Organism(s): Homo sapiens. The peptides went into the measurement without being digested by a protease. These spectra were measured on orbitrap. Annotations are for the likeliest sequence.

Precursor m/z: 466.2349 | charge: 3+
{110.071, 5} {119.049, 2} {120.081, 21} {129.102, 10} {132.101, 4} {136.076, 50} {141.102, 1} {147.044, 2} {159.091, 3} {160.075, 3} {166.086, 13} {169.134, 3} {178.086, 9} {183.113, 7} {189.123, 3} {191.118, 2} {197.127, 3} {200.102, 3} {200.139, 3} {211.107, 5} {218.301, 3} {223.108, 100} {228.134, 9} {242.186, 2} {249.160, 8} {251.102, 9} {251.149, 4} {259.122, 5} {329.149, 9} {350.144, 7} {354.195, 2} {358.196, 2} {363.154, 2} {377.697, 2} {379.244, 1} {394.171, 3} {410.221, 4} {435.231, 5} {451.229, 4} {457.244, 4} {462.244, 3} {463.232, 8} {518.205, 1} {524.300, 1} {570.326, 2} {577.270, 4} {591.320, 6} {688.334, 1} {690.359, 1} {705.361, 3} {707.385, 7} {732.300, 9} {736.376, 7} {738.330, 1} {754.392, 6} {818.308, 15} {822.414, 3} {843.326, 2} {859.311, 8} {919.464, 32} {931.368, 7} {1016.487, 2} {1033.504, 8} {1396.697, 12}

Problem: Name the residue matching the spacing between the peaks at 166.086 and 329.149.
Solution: The match is tyrosine (Y): gap 163.063, residue mass 163.063.

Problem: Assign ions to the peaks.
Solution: 166.086 (y1 +F) | 329.149 (y2 +Y) | 457.244 (y3 +K) | 570.326 (y4 +L) | 707.385 (y5 +H) | 354.195 (y5^2) | 822.414 (y6 +D) | 919.464 (y7 +P) | 1033.504 (y8 +N) | 251.102 (b2 +SY) | 690.359 (y5-NH3) | 451.229 (y7-H2O^2) | 1016.487 (y8-NH3) | 223.108 (a2) | 200.139 (IN-CO internal) | 228.134 (IN internal) | 242.186 (LK internal) | 251.149 (HL internal) | 350.144 (PDH internal) | 379.244 (HLK internal) | 463.232 (PDHL internal) | 591.320 (PDHLK internal) | 754.392 (PDHLKY internal) | 110.071 (imm. H) | 120.081 (imm. F) | 136.076 (imm. Y)

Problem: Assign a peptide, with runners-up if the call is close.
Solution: SYINPDHLKYF
Confidence: confident, 99%

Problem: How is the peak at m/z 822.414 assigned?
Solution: The ion y6 accounts for m/z 822.414: the last 6 residues (DHLKYF), charge 1+.

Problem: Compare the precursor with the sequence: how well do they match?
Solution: The m/z should be 466.2347 in theory, so the error is +0.4 ppm.